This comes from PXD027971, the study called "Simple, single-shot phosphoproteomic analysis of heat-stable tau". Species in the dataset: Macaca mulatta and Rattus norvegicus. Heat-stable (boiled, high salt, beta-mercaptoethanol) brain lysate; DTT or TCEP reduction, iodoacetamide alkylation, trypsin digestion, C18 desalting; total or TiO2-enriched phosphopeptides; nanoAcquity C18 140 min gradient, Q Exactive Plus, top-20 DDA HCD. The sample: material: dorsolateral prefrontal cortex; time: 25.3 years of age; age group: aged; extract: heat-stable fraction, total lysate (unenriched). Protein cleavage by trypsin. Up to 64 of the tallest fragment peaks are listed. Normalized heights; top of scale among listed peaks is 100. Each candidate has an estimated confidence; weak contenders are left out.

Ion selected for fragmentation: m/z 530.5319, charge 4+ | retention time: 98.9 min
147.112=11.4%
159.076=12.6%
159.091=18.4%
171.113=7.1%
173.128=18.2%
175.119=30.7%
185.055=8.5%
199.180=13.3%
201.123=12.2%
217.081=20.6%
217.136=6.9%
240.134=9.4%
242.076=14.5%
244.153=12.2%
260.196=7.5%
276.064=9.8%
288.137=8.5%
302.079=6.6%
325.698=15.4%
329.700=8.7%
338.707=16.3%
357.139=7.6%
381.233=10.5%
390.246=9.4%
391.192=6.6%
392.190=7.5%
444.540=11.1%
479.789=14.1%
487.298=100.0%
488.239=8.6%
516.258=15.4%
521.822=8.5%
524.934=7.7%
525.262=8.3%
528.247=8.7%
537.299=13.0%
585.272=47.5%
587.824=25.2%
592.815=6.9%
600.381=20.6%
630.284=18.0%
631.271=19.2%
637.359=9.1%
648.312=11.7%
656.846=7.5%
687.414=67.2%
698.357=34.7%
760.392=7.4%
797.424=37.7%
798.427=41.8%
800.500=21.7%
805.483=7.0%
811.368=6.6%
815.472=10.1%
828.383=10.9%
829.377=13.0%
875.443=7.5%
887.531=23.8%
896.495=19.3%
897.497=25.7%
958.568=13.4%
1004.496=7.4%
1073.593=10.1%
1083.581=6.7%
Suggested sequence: QKEFDPTVTDASLSLPSKR
Reliability: very high, 99%
Modified residues: none
Formula: C92H151N25O32
Calculated monoisotopic mass: 2118.0957 Da
Precursor error: +1.3 ppm
Bond coverage: 11 of 18
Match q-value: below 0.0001
Residues the ladder does not order: Q1-T7, S17-K18
What each peak is:
internal-AS	159.076
internal-TV-CO	173.128
y_1	175.119
internal-TV	201.123
internal-TD	217.081
b_2-NH3	240.134
y_4 2+	244.153
y_3	390.246
y_9 2+	479.789
y_4	487.298
y_10 2+	537.299
y_11 2+	587.824
y_5	600.381
b_5-H2O	630.284
b_5-NH3	631.271
y_12 2+	637.359
y_6	687.414
y_7	800.500
b_7-H2O	828.383
b_7-NH3	829.377
y_8	887.531
y_9	958.568
y_10	1073.593